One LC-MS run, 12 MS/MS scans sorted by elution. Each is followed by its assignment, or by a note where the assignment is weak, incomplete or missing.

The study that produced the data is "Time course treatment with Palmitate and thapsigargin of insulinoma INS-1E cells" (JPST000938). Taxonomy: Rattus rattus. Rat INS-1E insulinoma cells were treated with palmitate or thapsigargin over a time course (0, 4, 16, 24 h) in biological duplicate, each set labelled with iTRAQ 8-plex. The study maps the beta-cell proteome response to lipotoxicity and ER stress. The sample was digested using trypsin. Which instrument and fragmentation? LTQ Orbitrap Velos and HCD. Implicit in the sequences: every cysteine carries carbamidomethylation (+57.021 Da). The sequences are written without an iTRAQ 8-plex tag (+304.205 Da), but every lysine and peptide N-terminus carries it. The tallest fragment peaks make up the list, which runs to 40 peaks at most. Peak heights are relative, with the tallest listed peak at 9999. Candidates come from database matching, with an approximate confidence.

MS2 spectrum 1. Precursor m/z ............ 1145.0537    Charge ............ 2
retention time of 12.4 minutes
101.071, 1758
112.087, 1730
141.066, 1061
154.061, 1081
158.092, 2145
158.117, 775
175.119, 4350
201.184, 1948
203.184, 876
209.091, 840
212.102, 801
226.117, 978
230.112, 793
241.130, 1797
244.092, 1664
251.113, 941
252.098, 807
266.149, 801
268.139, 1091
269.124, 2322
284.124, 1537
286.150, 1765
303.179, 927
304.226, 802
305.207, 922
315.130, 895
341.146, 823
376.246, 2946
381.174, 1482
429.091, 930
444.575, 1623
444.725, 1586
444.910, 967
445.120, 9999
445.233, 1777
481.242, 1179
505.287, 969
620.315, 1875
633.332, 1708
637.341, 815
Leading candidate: AEDREPPADGAQDATGTQR
Estimated confidence: 90%
Assigned peaks:
101.071, 1758 imm. Q
112.087, 1730 imm. R-NH3
141.066, 1061 ?
154.061, 1081 ?
158.092, 2145 y1-NH3
158.117, 775 ?
175.119, 4350 y1
201.184, 1948 ?
203.184, 876 ?
209.091, 840 ?
212.102, 801 int(ATG-H2O)
226.117, 978 ?
230.112, 793 int(ATG)
241.130, 1797 ?
244.092, 1664 int(ADG)
251.113, 941 ?
252.098, 807 ?
266.149, 801 int(PPA)
268.139, 1091 ?
269.124, 2322 ?
284.124, 1537 int(PAD)
286.150, 1765 y2-NH3
303.179, 927 y2
304.226, 802 ?
305.207, 922 whole tag
315.130, 895 int(AQD)
341.146, 823 int(PADG)
376.246, 2946 b1
381.174, 1482 int(PPAD)
429.091, 930 ?
444.575, 1623 ?
444.725, 1586 ?
444.910, 967 ?
445.120, 9999 ?
445.233, 1777 ?
481.242, 1179 ?
505.287, 969 b2
620.315, 1875 b3
633.332, 1708 y6
637.341, 815 ?

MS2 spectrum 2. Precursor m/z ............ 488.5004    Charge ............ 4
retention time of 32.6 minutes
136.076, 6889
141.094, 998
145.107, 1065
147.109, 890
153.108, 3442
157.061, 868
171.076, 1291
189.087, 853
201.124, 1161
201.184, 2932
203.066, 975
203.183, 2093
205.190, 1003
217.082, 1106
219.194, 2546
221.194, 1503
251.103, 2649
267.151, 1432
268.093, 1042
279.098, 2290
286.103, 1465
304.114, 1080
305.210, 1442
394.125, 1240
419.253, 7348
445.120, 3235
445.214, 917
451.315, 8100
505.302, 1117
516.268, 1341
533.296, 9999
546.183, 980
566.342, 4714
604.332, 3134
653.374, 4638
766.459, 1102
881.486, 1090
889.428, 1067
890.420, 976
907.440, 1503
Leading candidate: NNASTDYDLSDK
Estimated confidence: 99%
Assigned peaks:
136.076, 6889 imm. Y
141.094, 998 ?
145.107, 1065 ?
147.109, 890 ?
153.108, 3442 ?
157.061, 868 ?
171.076, 1291 int(ST-H2O)
189.087, 853 int(ST)
201.124, 1161 int(LS)
201.184, 2932 ?
203.066, 975 int(SD)
203.183, 2093 ?
205.190, 1003 ?
217.082, 1106 int(TD)
219.194, 2546 ?
221.194, 1503 ?
251.103, 2649 int(DY-CO)
267.151, 1432 ?
268.093, 1042 ?
279.098, 2290 int(DY)
286.103, 1465 int(STD-H2O)
304.114, 1080 int(STD)
305.210, 1442 whole tag
394.125, 1240 int(DYD)
419.253, 7348 b1
445.120, 3235 ?
445.214, 917 ?
451.315, 8100 y1
505.302, 1117 a2
516.268, 1341 b2-NH3
533.296, 9999 b2
546.183, 980 ?
566.342, 4714 y2
604.332, 3134 b3
653.374, 4638 y3
766.459, 1102 y4
881.486, 1090 y5
889.428, 1067 b6-H2O
890.420, 976 b6-NH3
907.440, 1503 b6

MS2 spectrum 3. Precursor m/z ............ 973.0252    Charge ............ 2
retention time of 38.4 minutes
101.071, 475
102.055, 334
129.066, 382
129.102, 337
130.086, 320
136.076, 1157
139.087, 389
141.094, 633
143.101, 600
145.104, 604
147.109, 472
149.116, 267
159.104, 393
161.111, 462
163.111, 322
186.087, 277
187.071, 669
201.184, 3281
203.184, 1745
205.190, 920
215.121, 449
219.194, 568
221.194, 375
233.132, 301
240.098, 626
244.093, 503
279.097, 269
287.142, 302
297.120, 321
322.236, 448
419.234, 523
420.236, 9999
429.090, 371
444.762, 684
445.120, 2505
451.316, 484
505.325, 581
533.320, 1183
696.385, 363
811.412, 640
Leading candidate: DIYDQGGEQAIK
Estimated confidence: 90%
Assigned peaks:
101.071, 475 imm. Q
102.055, 334 imm. E
129.066, 382 ?
129.102, 337 ?
130.086, 320 ?
136.076, 1157 imm. Y
139.087, 389 ?
141.094, 633 ?
143.101, 600 ?
145.104, 604 ?
147.109, 472 ?
149.116, 267 ?
159.104, 393 ?
161.111, 462 ?
163.111, 322 ?
186.087, 277 int(QG)
187.071, 669 int(GE)
201.184, 3281 ?
203.184, 1745 ?
205.190, 920 ?
215.121, 449 ?
219.194, 568 ?
221.194, 375 ?
233.132, 301 ?
240.098, 626 ?
244.093, 503 int(DQ)
279.097, 269 int(YD)
287.142, 302 ?
297.120, 321 ?
322.236, 448 ?
419.234, 523 ?
420.236, 9999 b1
429.090, 371 ?
444.762, 684 ?
445.120, 2505 ?
451.316, 484 y1
505.325, 581 a2
533.320, 1183 b2
696.385, 363 b3
811.412, 640 b4

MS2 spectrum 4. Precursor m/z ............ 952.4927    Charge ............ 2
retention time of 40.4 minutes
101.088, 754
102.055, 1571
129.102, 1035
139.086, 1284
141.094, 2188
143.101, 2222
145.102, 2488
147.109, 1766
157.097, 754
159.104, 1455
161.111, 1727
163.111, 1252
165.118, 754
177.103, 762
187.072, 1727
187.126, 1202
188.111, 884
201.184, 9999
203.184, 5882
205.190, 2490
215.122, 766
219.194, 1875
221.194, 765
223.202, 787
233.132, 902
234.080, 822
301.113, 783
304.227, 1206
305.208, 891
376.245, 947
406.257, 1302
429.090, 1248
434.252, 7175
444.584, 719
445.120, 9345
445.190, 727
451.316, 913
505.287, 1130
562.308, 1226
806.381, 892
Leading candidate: EAGEDNEGFLSK
Estimated confidence: 90%
Assigned peaks:
101.088, 754 ?
102.055, 1571 imm. E
129.102, 1035 ?
139.086, 1284 ?
141.094, 2188 ?
143.101, 2222 ?
145.102, 2488 ?
147.109, 1766 ?
157.097, 754 ?
159.104, 1455 ?
161.111, 1727 ?
163.111, 1252 ?
165.118, 754 ?
177.103, 762 ?
187.072, 1727 ?
187.126, 1202 ?
188.111, 884 ?
201.184, 9999 ?
203.184, 5882 ?
205.190, 2490 ?
215.122, 766 ?
219.194, 1875 ?
221.194, 765 ?
223.202, 787 ?
233.132, 902 ?
234.080, 822 ?
301.113, 783 ?
304.227, 1206 ?
305.208, 891 whole tag
376.245, 947 ?
406.257, 1302 a1
429.090, 1248 ?
434.252, 7175 b1
444.584, 719 ?
445.120, 9345 ?
445.190, 727 ?
451.316, 913 y1
505.287, 1130 b2
562.308, 1226 b3
806.381, 892 b5

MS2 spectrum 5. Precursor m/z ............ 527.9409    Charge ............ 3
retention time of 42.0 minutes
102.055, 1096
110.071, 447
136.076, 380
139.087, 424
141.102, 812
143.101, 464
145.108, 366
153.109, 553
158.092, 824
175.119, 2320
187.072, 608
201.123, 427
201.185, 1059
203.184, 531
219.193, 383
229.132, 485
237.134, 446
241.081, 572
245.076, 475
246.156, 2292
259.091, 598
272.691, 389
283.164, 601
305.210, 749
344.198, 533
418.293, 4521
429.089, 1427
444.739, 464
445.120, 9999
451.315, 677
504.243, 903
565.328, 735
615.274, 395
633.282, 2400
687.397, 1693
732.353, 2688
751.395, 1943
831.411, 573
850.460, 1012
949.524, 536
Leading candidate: LM(+15.99)ADVVEEEAR
Estimated confidence: 99%
Assigned peaks:
102.055, 1096 imm. E
110.071, 447 ?
136.076, 380 ?
139.087, 424 ?
141.102, 812 ?
143.101, 464 ?
145.108, 366 ?
153.109, 553 ?
158.092, 824 y1-NH3
175.119, 2320 y1
187.072, 608 int(AD)
201.123, 427 ?
201.185, 1059 ?
203.184, 531 ?
219.193, 383 ?
229.132, 485 y2-NH3
237.134, 446 ?
241.081, 572 int(EE-H2O)
245.076, 475 ?
246.156, 2292 y2
259.091, 598 int(EE)
272.691, 389 ?
283.164, 601 ?
305.210, 749 whole tag
344.198, 533 ?
418.293, 4521 b1
429.089, 1427 ?
444.739, 464 ?
445.120, 9999 ?
451.315, 677 ?
504.243, 903 y4
565.328, 735 b2
615.274, 395 y5-H2O
633.282, 2400 y5
687.397, 1693 b4-CH4SO
732.353, 2688 y6
751.395, 1943 b4
831.411, 573 y7
850.460, 1012 b5
949.524, 536 b6

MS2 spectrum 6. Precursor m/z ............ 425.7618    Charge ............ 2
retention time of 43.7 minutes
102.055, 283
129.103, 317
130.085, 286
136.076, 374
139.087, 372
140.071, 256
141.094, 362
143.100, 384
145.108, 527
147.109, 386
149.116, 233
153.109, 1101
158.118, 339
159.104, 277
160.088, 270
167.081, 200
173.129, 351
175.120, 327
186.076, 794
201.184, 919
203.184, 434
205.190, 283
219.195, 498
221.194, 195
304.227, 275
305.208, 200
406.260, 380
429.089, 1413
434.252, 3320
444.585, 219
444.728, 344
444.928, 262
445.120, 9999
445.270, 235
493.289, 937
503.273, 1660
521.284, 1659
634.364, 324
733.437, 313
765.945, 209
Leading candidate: unidentified

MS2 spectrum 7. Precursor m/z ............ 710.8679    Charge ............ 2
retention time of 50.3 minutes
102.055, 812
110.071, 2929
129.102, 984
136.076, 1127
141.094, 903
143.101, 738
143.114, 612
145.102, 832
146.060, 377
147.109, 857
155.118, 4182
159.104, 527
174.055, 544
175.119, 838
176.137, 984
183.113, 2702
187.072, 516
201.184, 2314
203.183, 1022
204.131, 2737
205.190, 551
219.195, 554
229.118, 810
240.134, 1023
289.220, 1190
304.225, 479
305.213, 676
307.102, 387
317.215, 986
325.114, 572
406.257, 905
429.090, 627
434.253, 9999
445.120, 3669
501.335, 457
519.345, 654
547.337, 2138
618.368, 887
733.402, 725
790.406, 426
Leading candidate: unknown

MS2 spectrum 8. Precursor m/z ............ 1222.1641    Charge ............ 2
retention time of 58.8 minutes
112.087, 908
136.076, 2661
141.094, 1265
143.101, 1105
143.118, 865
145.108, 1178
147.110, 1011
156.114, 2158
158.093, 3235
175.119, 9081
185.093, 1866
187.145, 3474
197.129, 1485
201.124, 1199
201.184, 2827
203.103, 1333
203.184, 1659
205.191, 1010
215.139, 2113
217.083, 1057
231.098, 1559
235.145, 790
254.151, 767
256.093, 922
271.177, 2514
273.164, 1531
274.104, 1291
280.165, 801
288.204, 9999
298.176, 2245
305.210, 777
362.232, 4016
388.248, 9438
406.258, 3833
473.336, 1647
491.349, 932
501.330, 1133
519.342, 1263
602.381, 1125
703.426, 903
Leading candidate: TITTLYVGGLGDTITETDLR
Estimated confidence: 60%
Assigned peaks:
112.087, 908 imm. R-NH3
136.076, 2661 imm. Y
141.094, 1265 ?
143.101, 1105 ?
143.118, 865 ?
145.108, 1178 ?
147.110, 1011 ?
156.114, 2158 ?
158.093, 3235 y1-NH3
175.119, 9081 y1
185.093, 1866 int(TT-H2O)
187.145, 3474 int(IT-CO)
197.129, 1485 int(IT-H2O)
201.124, 1199 ?
201.184, 2827 ?
203.103, 1333 int(TT)
203.184, 1659 ?
205.191, 1010 ?
215.139, 2113 int(IT)
217.083, 1057 int(DT)
231.098, 1559 int(TE)
235.145, 790 ?
254.151, 767 ?
256.093, 922 int(GDT-H2O)
271.177, 2514 y2-NH3
273.164, 1531 ?
274.104, 1291 int(GDT)
280.165, 801 ?
288.204, 9999 y2
298.176, 2245 ?
305.210, 777 whole tag
362.232, 4016 ?
388.248, 9438 ?
406.258, 3833 b1
473.336, 1647 ?
491.349, 932 a2
501.330, 1133 b2-H2O
519.342, 1263 b2
602.381, 1125 b3-H2O
703.426, 903 b4-H2O

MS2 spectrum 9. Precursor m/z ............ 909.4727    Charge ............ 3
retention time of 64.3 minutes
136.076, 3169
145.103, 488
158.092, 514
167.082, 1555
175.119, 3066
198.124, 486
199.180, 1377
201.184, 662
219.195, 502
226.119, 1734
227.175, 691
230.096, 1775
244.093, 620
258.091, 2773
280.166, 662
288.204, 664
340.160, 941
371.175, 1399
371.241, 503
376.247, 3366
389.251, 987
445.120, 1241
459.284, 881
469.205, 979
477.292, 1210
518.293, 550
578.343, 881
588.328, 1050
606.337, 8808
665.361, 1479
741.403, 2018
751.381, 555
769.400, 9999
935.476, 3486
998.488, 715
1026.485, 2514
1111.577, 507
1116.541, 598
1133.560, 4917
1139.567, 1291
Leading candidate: ATEYPCLLILDPQNEFETLR
Estimated confidence: 99%
Assigned peaks:
136.076, 3169 imm. Y
145.103, 488 ?
158.092, 514 y1-NH3
167.082, 1555 ?
175.119, 3066 y1
198.124, 486 int(PQ-CO)
199.180, 1377 int(LL-CO)
201.184, 662 ?
219.195, 502 ?
226.119, 1734 int(PQ)
227.175, 691 int(LL)
230.096, 1775 int(PC-CO)
244.093, 620 int(NE)
258.091, 2773 int(PC)
280.166, 662 ?
288.204, 664 y2
340.160, 941 int(PQN)
371.175, 1399 int(PCL)
371.241, 503 y3-H2O
376.247, 3366 b1
389.251, 987 y3
445.120, 1241 ?
459.284, 881 b2-H2O
469.205, 979 int(PQNE)
477.292, 1210 b2
518.293, 550 y4
578.343, 881 a3
588.328, 1050 b3-H2O
606.337, 8808 b3
665.361, 1479 y5
741.403, 2018 a4
751.381, 555 b4-H2O
769.400, 9999 b4
935.476, 3486 ?
998.488, 715 a6
1026.485, 2514 b6
1111.577, 507 a7
1116.541, 598 y9-NH3
1133.560, 4917 y9
1139.567, 1291 b7

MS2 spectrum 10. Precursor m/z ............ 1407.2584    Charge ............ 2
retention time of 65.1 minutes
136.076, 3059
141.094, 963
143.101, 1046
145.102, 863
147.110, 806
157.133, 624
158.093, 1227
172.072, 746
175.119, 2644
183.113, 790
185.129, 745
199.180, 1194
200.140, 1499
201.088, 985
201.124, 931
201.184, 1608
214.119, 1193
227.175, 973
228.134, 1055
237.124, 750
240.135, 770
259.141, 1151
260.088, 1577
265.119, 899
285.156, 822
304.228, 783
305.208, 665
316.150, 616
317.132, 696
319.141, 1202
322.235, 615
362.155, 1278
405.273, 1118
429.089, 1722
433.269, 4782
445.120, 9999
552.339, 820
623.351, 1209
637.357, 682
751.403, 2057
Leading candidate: QFGNILILSGDVNLAESDLAYTR
Estimated confidence: 60%
Assigned peaks:
136.076, 3059 imm. Y
141.094, 963 ?
143.101, 1046 ?
145.102, 863 ?
147.110, 806 ?
157.133, 624 ?
158.093, 1227 y1-NH3
172.072, 746 ?
175.119, 2644 y1
183.113, 790 ?
185.129, 745 ?
199.180, 1194 ?
200.140, 1499 ?
201.088, 985 ?
201.124, 931 ?
201.184, 1608 ?
214.119, 1193 ?
227.175, 973 ?
228.134, 1055 ?
237.124, 750 ?
240.135, 770 ?
259.141, 1151 y2-NH3
260.088, 1577 int(SGD)
265.119, 899 ?
285.156, 822 int(GNI)
304.228, 783 ?
305.208, 665 whole tag
316.150, 616 int(SDL)
317.132, 696 ?
319.141, 1202 int(FGN)
322.235, 615 ?
362.155, 1278 ?
405.273, 1118 a1
429.089, 1722 ?
433.269, 4782 b1
445.120, 9999 ?
552.339, 820 a2
623.351, 1209 y5
637.357, 682 b3
751.403, 2057 b4

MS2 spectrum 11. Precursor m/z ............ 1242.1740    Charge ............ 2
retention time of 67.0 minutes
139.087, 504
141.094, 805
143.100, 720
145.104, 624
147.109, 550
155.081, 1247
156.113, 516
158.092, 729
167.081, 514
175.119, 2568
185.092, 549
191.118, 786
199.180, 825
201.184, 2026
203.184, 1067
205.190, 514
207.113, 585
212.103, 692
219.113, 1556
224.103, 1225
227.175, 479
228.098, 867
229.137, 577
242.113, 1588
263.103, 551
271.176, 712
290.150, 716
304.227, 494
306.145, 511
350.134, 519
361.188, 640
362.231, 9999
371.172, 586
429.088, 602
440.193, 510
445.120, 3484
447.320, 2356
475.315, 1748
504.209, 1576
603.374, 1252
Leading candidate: GIQTLADPGSFDSSAFALLLR
Estimated confidence: 60%
Assigned peaks:
139.087, 504 ?
141.094, 805 ?
143.100, 720 ?
145.104, 624 ?
147.109, 550 ?
155.081, 1247 int(PG)
156.113, 516 ?
158.092, 729 y1-NH3
167.081, 514 ?
175.119, 2568 y1
185.092, 549 ?
191.118, 786 int(AF-CO)
199.180, 825 int(LL-CO)
201.184, 2026 ?
203.184, 1067 ?
205.190, 514 ?
207.113, 585 ?
212.103, 692 ?
219.113, 1556 int(AF)
224.103, 1225 int(PGS-H2O)
227.175, 479 int(LL)
228.098, 867 ?
229.137, 577 ?
242.113, 1588 int(PGS)
263.103, 551 int(FD)
271.176, 712 y2-NH3
290.150, 716 int(AFA)
304.227, 494 ?
306.145, 511 int(SAF)
350.134, 519 int(SFD)
361.188, 640 ?
362.231, 9999 b1
371.172, 586 ?
429.088, 602 ?
440.193, 510 ?
445.120, 3484 ?
447.320, 2356 a2
475.315, 1748 b2
504.209, 1576 int(PGSFD)
603.374, 1252 b3

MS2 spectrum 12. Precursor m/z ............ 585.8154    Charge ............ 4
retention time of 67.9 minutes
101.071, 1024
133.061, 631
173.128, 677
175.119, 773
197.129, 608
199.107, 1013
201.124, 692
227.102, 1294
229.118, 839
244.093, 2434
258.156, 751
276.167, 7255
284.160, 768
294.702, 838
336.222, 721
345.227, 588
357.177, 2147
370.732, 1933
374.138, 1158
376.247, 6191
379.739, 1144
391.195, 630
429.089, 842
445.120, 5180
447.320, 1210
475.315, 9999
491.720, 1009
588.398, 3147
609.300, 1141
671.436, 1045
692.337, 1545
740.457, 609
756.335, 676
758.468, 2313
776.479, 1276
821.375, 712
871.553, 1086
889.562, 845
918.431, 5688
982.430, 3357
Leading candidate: AVITSLLDQIPEM(+15.99)FADTR
Estimated confidence: 99%
Assigned peaks:
101.071, 1024 imm. Q
133.061, 631 ?
173.128, 677 int(SL-CO)
175.119, 773 y1
197.129, 608 ?
199.107, 1013 int(PE-CO)
201.124, 692 int(SL)
227.102, 1294 int(PE)
229.118, 839 int(LD)
244.093, 2434 int(DQ)
258.156, 751 y2-H2O
276.167, 7255 y2
284.160, 768 ?
294.702, 838 ?
336.222, 721 ?
345.227, 588 ?
357.177, 2147 int(LDQ)
370.732, 1933 ?
374.138, 1158 int(PEM(+15.99))
376.247, 6191 b1
379.739, 1144 ?
391.195, 630 y3
429.089, 842 ?
445.120, 5180 ?
447.320, 1210 a2
475.315, 9999 b2
491.720, 1009 y8²⁺
588.398, 3147 b3
609.300, 1141 y5
671.436, 1045 b4-H2O
692.337, 1545 y6-CH4SO
740.457, 609 ?
756.335, 676 y6
758.468, 2313 b5-H2O
776.479, 1276 b5
821.375, 712 y7-CH4SO
871.553, 1086 b6-H2O
889.562, 845 b6
918.431, 5688 y8-CH4SO
982.430, 3357 y8